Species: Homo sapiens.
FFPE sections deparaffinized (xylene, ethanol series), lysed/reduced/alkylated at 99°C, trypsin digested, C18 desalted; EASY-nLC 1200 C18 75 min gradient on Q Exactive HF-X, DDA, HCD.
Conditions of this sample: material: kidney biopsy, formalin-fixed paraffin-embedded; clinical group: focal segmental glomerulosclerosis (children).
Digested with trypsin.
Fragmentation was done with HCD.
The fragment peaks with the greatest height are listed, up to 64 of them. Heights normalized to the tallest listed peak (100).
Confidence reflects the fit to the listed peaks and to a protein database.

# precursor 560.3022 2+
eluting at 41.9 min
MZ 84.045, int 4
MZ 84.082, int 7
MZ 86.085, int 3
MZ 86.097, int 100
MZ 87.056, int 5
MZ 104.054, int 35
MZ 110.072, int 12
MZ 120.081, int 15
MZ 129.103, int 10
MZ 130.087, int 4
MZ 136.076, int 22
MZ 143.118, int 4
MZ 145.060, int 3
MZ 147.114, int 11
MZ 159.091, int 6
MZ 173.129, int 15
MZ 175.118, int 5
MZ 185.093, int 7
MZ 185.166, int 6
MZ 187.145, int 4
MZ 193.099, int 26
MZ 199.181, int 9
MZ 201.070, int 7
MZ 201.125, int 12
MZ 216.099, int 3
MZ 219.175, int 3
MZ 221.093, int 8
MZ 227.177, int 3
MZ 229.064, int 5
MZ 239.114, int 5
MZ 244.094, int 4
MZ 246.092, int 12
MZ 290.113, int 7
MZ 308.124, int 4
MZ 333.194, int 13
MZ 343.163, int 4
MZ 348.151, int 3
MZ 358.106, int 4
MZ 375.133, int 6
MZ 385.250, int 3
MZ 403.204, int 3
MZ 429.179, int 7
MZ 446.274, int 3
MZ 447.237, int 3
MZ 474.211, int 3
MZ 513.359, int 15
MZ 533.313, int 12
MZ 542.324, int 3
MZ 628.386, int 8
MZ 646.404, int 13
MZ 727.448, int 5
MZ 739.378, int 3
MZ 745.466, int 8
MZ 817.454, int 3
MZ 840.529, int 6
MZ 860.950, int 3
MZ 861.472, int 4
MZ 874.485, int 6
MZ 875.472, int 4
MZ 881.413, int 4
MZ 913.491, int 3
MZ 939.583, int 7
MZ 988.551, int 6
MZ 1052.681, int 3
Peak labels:
  147.11 y1 +K
  333.19 y2 +W
  446.27 y3 +L
  533.31 y4 +S
  646.40 y5 +I
  745.47 y6 +V
  988.55 y8 +NE
  246.09 b2 +MN
  375.13 b3 +E
  474.21 b4 +V
  129.10 y1-H2O
  130.09 y1-NH3
  628.39 y5-H2O
  727.45 y6-H2O
  229.06 b2-NH3
  358.11 b3-NH3
  173.13 IS-CO internal
  201.13 IS internal
  216.10 NE-CO internal
  244.09 NE internal
  343.16 NEV internal
  84.05 Imm-E-H2O
  84.08 Imm-K-NH3
  86.10 Imm-L/I
  87.06 Imm-N
  104.05 Imm-M
  159.09 Imm-W
ID: MNEVISLWK
Confidence: confident, 99%
Competing matches: nothing close
Modifications: none; Theoretical neutral mass: 1118.5794 Da; Species: Homo sapiens